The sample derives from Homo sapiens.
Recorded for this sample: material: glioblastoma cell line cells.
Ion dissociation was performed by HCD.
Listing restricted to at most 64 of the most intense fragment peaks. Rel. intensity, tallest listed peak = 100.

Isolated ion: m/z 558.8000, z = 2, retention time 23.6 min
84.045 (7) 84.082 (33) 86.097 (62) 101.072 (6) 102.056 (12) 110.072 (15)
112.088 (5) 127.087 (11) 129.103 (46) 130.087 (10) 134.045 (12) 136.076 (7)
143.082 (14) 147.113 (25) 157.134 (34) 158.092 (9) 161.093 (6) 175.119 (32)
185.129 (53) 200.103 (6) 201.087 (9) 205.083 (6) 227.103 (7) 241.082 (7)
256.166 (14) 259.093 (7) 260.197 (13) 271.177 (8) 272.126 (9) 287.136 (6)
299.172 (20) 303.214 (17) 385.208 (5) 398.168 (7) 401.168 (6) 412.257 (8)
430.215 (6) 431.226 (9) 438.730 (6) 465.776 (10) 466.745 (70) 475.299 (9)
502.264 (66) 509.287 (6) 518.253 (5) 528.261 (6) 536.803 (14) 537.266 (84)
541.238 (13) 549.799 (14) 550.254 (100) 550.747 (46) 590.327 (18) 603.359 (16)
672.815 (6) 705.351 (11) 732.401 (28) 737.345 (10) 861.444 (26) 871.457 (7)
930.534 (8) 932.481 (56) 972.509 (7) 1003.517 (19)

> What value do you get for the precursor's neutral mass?
Mass (neutral) 1115.585 Da, computed as (m/z − 1.00728) × 2.

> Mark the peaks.
175.119  y1
303.214  y2
475.299  y4
603.359  y5
732.401  y6
861.444  y7
431.226  y7²⁺
932.481  y8
466.745  y8²⁺
1003.517  y9
502.264  y9²⁺
185.129  b2
256.166  b3
385.208  b4
158.092  y1-NH3
157.134  a2
549.799  precursor-H2O²⁺
143.082  internal AA
201.087  internal AE
241.082  internal EE-H2O
259.093  internal EE
272.126  internal AAE
401.168  internal AAEE
84.045  immonium E-H2O
84.082  immonium K-NH3
86.097  immonium L/I
101.072  immonium Q
102.056  immonium E
112.088  immonium R-NH3

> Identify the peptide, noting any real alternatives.
#1 IAAEEQTAKR, probability 90%

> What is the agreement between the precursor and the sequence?
The calculated m/z equals 558.8040; accordingly, the error equals -7.2 ppm.

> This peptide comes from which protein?
PRKR-interacting protein 1 (PRKRIP1, Q9H875), residues 118 to 127.

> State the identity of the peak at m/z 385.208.
That's b4 at m/z 385.208, in other words the first 4 residues (IAAE), charge 1+.

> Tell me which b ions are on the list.
b2, b3 and b4.